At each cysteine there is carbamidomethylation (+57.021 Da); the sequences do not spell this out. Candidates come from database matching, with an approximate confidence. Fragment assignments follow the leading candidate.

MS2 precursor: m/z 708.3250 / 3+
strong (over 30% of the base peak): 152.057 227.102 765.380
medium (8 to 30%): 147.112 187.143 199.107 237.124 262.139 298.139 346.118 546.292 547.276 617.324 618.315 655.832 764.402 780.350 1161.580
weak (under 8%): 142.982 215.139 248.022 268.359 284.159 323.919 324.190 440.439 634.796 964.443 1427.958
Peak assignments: y1 (147.112); y2 (262.139); y5 (547.276); y6 (618.315); y7 (765.380); y11 (1161.580); b3 (346.118); int(AEP) (298.139)
Peptide: ANCIDSTAEPEAVFAGEVN[Deamidated]K
Confidence: probable
Close rivals: none close
Modified residues: deamidation on N19; Elemental formula: C89H139N23O35S; Mass error: +0.3 ppm; Explained intensity: 35%; Bonds covered: 7 of 19; Species: Caenorhabditis elegans; Neutral mass: 2121.953 Da; Stretches of unproven order: A1-C3, I4-E9, P10-V13, G16-V18

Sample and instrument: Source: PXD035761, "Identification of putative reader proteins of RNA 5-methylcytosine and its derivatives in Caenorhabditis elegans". Sampled organism(s): Caenorhabditis elegans. Conditions of this sample: material: whole worm lysate, RNA bait pulldown; time: gravid adult; medium: NGM plates with E. coli HB101. The protease used was trypsin. For these measurements the instrument was Q Exactive. Fragments with a clear isotope pattern were recalculated as singly charged ions.